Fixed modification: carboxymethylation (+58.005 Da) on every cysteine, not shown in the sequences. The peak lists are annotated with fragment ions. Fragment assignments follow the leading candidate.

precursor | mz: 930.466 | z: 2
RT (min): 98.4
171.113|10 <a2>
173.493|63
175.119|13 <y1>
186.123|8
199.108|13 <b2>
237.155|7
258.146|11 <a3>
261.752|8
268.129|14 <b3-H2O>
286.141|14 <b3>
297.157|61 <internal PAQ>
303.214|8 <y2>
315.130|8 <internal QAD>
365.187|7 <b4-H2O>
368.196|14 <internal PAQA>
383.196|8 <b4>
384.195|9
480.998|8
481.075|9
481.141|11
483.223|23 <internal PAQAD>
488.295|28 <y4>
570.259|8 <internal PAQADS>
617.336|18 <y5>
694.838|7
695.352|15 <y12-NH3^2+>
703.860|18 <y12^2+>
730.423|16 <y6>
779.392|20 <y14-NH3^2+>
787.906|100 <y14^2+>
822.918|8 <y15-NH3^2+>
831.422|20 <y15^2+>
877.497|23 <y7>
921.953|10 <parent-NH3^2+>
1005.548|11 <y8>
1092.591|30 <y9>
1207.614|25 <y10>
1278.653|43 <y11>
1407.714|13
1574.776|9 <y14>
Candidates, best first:
1) (fo)-GLSPAQADSQFLENAKR | good
PTMs: formylation on the N-terminus; Chemical formula: C79H126N24O28; Calculated mass: 1858.9173 Da; Bonds covered: 14 of 16; Precursor neutral mass: 1858.917 Da

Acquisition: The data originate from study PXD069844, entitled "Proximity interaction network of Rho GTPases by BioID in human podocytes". The biological material was derived from Homo sapiens. Protease used: trypsin. The mass spectrometer was Orbitrap Fusion.